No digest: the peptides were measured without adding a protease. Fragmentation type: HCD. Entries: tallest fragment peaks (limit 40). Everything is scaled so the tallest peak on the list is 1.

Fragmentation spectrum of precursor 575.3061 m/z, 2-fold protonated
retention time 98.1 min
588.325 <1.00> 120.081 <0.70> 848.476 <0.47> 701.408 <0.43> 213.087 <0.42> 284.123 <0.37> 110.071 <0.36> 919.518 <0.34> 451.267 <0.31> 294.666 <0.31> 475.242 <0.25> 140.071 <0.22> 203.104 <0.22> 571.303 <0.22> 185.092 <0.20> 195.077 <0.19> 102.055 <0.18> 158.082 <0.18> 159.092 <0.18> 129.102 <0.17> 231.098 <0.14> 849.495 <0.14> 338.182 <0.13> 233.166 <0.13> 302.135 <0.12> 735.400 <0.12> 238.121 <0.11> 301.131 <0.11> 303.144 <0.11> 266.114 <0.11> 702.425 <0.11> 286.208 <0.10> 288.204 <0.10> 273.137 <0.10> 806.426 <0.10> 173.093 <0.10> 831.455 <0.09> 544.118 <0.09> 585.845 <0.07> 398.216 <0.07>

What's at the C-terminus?
L/I, that is, leucine or isoleucine.

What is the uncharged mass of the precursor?
A neutral mass of 1148.598 Da follows from (m/z − 1.00728) × 2.

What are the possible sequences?
ETAFIHYRL - firm

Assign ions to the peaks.
102.06 a1; 110.07 Imm-H; 120.08 Imm-F; 173.09 TA internal; 203.10 a2; 213.09 b2-H2O; 231.10 b2; 273.14 HY-CO internal; 284.12 b3-H2O; 288.20 y2; 294.67 y4^2; 301.13 HY internal; 302.14 b3; 398.22 FIH internal; 451.27 y3; 571.30 y4-NH3; 588.33 y4; 701.41 y5; 831.46 y6-NH3; 848.48 y6; 919.52 y7

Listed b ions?
b2 and b3.

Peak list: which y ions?
y2, y3, y4, y5, y6 and y7.